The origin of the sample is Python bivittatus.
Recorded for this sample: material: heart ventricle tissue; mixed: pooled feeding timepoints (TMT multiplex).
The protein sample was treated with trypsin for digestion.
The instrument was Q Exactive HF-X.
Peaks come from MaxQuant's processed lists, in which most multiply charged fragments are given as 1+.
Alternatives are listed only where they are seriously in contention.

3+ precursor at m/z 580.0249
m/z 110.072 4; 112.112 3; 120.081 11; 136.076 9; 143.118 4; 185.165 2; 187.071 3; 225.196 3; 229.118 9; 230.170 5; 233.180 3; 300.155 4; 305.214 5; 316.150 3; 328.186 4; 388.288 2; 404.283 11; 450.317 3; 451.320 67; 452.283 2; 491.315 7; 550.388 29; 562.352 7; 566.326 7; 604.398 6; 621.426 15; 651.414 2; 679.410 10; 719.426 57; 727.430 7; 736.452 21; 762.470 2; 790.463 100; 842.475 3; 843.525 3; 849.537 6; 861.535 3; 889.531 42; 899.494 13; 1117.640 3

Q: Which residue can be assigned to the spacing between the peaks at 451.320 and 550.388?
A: A gap of 99.068 fits valine (V), residue mass 99.068.

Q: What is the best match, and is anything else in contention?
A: [TMTpro]-VSLDAVLDAVK[TMTpro]
P(correct): 99%
Other contenders: none

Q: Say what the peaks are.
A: int DA = 187.071; int LD = 229.118; int LDA = 300.155; tag ion = 305.214; int SLD = 316.150; int VLD = 328.186; b1 = 404.283; y1 = 451.320; b2 = 491.315; y2 = 550.388; b3 = 604.398; y3 = 621.426; b4 = 719.426; y4 = 736.452; a5 = 762.470; b5 = 790.463; y5 = 849.537; a6 = 861.535; b6 = 889.531; b8 = 1117.640